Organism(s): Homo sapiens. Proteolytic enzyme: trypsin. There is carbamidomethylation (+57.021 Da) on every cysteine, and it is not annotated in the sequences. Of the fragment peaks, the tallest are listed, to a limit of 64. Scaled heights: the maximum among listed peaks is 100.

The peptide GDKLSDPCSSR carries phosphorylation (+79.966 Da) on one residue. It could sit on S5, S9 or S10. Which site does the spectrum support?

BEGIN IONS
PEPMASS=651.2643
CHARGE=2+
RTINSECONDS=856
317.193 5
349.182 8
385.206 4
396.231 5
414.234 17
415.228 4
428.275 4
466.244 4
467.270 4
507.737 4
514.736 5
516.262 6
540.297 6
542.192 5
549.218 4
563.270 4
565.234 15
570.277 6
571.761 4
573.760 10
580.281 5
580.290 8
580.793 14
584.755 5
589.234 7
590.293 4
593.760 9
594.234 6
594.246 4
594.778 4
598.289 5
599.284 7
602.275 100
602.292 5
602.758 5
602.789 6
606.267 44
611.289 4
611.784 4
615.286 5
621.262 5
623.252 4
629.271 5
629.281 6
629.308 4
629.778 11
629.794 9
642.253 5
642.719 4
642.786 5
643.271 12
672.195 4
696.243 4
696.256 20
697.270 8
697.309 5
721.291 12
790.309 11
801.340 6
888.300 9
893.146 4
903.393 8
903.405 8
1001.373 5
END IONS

site: S5 | peptide: GDKLS[Phospho]DPCSSR. y5 at 606.267, b6 at 696.256 and y6 at 721.291 can be matched with the modification on S5, but not with it on S9. Modification at S5 explains y5 at 606.267, b6 at 696.256 and y6 at 721.291; modification at S10 does not.

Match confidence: 99%
Annotated peaks:
349.18  y3
414.23  b4
565.23  y9++
573.76  y10-H3PO4++
589.23  y5-NH3
602.28  precursor-H3PO4++
606.27  y5
642.25  precursor-H2O++
696.26  b6
721.29  y6
790.31  y7-H3PO4
903.41  y8-H3PO4
1001.37  y8